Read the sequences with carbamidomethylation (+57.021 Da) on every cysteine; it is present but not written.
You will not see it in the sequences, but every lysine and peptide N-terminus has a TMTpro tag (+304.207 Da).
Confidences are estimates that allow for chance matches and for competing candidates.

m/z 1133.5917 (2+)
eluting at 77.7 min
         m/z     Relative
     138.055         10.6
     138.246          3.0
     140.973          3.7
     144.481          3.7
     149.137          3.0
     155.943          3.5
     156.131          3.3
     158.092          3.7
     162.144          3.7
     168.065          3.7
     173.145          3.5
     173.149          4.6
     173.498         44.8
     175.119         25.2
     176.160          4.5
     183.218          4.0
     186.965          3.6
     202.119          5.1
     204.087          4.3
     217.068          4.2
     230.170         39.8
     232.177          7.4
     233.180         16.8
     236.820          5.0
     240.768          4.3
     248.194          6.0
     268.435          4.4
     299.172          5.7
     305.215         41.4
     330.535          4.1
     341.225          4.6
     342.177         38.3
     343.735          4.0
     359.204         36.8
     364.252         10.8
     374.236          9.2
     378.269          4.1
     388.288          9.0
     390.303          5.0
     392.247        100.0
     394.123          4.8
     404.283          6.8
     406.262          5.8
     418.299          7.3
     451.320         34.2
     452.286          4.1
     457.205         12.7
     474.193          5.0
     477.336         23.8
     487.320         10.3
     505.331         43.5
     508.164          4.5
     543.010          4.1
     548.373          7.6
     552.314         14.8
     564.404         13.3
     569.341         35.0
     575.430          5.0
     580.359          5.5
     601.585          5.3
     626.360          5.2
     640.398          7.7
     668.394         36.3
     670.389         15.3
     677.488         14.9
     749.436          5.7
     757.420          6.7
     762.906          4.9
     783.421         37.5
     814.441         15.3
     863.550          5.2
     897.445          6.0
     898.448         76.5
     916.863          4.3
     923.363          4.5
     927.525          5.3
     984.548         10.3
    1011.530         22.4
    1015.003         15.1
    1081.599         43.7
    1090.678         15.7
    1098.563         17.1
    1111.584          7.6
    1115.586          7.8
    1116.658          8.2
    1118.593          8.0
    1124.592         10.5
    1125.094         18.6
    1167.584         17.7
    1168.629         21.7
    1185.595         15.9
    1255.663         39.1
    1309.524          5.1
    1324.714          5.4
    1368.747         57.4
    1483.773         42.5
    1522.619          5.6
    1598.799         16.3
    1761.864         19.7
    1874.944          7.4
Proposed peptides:
  SIYDDISSPGLGSTPLPSR - 99%
PTMs: only the fixed ones
Formula: C93[13C]7H161N23[15N]2O34
Calculated monoisotopic mass: 2265.1813 Da
Bonds covered: 16 of 18
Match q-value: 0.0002
Protein: Nucleoporin NUP35 (Nup35, Q68FY1)
Residues: 93-111
Taxon: Rattus norvegicus
Residues the ladder does not order: P15-L16, P17-S18
Assigned peaks:
b1 392.25
b5 898.45
y14 1368.75
y11 1081.60
b2 505.33
y15 1483.77
whole tag 305.22
y13 1255.66
y3-NH3 342.18
b4 783.42
y3 359.20
b3 668.39
y5 569.34
y1 175.12
a2 477.34
b6 1011.53
y12 1168.63
y17 1761.86
prec-NH3++ 1125.09
b8-H2O 1167.58
b7 1098.56
y16 1598.80
b8 1185.60
y6 670.39
y8 814.44
y5-NH3 552.31
a1 364.25
prec-H2O++ 1124.59
b2-H2O 487.32
y10 984.55
a3 640.40
y18 1874.94
y7 757.42
y9 927.53
int(YDD) 394.12
y1-NH3 158.09

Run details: Sample species: Rattus norvegicus. Sample conditions: material: whole brain. Enzyme: trypsin. Run on Orbitrap Fusion, fragmented with HCD.